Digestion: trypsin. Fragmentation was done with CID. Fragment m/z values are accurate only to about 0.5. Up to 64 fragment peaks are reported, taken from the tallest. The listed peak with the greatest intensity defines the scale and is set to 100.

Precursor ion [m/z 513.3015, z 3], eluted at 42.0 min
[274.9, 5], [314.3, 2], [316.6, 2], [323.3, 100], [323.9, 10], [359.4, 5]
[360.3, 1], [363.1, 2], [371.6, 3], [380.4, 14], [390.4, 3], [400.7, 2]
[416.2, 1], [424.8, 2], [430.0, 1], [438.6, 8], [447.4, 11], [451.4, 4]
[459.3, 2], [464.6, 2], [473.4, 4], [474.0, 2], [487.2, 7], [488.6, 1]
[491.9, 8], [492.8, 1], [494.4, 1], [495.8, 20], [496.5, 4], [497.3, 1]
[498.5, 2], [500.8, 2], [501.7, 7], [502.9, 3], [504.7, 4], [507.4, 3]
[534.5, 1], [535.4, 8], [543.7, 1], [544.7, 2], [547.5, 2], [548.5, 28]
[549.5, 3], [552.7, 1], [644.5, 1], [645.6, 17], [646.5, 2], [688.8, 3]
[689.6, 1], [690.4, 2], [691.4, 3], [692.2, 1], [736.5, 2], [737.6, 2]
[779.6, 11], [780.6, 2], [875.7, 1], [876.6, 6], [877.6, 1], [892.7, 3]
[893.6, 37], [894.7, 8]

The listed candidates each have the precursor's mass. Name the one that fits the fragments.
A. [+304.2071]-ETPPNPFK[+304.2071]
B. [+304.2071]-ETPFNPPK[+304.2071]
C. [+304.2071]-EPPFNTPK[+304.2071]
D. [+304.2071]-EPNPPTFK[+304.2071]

Candidate B. The counts of b and y ions that match are 3 for A, 10 for B, 5 for C and 6 for D.

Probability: 99%
Fragment ions:
- y1, 451.4
- y2, 548.5
- y2++, 274.9
- y3, 645.6
- y3++, 323.3
- y4++, 380.4
- b2, 535.4
- b4, 779.6
- b4++, 390.4
- b5, 893.6
- b5++, 447.4
- b6++, 495.8
- b5-NH3, 876.6
- b5-H2O++, 438.6
- y2 isotope, 549.5
- y3 isotope, 646.5
- b4 isotope, 780.6
- b5-NH3 isotope, 877.6
- b5 isotope, 894.7